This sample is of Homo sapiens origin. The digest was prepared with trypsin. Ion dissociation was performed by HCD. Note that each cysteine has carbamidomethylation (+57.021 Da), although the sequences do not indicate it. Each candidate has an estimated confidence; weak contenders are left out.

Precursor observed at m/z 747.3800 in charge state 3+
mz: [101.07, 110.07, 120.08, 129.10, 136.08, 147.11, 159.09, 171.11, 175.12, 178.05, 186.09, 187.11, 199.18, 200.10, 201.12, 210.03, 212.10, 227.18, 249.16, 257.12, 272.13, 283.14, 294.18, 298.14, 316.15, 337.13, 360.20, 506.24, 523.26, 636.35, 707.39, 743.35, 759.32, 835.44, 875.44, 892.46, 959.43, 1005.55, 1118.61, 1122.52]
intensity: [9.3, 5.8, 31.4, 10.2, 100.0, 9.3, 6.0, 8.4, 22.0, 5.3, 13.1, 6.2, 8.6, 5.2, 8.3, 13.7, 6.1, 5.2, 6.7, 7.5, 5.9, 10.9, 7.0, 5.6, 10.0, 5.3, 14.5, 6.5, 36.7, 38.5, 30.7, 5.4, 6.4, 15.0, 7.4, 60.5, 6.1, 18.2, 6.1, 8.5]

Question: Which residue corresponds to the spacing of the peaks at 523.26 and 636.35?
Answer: Measured gap 113.09 versus residue mass 113.08: a match to leucine or isoleucine (L/I).

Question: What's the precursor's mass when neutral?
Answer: Neutral mass: 2239.118 Da; formula: (m/z − 1.00728) × 3.

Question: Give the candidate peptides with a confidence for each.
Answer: LSDVAQESEYLIGQALYANR (99%)

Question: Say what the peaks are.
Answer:
imm Q	101.07
imm Y	136.08
int. VA	171.11
y(1)	175.12
int. GQ	186.09
int. LI-CO	199.18
int. AQ	200.10
b(2)	201.12
int. LI	227.18
int. GQA	257.12
y(2)-NH3	272.13
b(3)-H2O	298.14
b(3)	316.15
y(3)	360.20
y(4)-NH3	506.24
y(4)	523.26
y(5)	636.35
y(6)	707.39
b(7)	743.35
y(7)	835.44
y(8)-NH3	875.44
y(8)	892.46
b(9)	959.43
y(9)	1005.55